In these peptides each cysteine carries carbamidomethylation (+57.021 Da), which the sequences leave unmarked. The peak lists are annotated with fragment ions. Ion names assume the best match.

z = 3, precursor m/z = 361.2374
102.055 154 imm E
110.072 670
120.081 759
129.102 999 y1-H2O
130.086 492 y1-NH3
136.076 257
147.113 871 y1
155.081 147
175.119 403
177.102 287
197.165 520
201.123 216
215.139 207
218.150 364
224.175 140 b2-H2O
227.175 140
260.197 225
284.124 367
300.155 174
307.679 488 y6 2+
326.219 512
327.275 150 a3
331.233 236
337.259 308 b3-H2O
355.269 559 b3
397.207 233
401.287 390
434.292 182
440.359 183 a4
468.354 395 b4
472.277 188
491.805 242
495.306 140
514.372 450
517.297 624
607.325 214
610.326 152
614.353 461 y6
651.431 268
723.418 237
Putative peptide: KILLLEAGPK
Confidence: very likely, 90%
Elemental formula: C51H92N12O13; Precursor mass error: -0.3 ppm; Intensity explained: 37%; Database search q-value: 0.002; Measured neutral mass: 1080.690 Da

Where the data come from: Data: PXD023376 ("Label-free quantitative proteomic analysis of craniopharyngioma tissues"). The biological source of the sample is Homo sapiens. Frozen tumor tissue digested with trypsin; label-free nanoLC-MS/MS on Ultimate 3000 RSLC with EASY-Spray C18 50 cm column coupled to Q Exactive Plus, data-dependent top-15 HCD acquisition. Recorded for this sample: material: tumor tissue; clinical group: papillary craniopharyngioma. Peptides were generated by digestion with trypsin. Which instrument and fragmentation? Q Exactive Plus and HCD.